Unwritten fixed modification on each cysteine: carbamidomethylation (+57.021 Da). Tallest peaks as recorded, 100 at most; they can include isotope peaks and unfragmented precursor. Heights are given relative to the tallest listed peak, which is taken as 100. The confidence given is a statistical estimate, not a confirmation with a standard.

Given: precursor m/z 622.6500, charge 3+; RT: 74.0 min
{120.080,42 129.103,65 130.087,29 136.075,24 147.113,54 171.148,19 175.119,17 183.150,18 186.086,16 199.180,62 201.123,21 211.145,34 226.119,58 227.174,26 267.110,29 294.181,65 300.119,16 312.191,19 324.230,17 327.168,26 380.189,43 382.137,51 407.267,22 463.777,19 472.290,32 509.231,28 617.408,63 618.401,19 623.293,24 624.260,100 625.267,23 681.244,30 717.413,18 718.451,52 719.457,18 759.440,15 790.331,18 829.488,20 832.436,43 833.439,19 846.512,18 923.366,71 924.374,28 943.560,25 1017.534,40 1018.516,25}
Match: LEHEDPSDPQTPLIFK (prob. 0.90)
Chemical formula: C84H128N20O28
Error: +4.0 ppm
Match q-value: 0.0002
Protein: Presequence protease, mitochondrial (Pitrm1, A0A0G2K6D5)
Protein positions: 183-198
Fragment assignments: {"120.080": "imm. F", "129.103": "y1-H2O", "130.087": "y1-NH3", "147.113": "y1", "183.150": "internal PL-CO", "199.180": "internal LI-CO", "211.145": "internal PL", "226.119": "internal PQ", "227.174": "internal LI", "267.110": "internal EH", "294.181": "y2", "300.119": "internal DPS", "312.191": "internal TPL", "324.230": "internal PLI", "327.168": "internal PQT", "380.189": "b3", "382.137": "internal HED", "407.267": "y3", "463.777": "y8-NH3 2+", "472.290": "y8 2+", "509.231": "b4", "617.408": "y5", "624.260": "b5", "625.267": "b5 isotope", "718.451": "y6", "719.457": "y6 isotope", "790.331": "b7-H2O", "829.488": "y7-NH3", "846.512": "y7", "923.366": "b8", "924.374": "b8 isotope", "943.560": "y8"}

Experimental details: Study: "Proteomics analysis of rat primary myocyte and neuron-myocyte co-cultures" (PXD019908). Organism(s): Rattus norvegicus. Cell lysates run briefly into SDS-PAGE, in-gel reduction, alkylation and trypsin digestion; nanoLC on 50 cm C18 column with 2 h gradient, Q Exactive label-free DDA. Sample details: material: neonatal cardiomyocyte and sympathetic neuron co-culture cells; treatment: co-culture with sympathetic stellate neurons. Protease for the digest: trypsin. Instrument of acquisition: Q Exactive.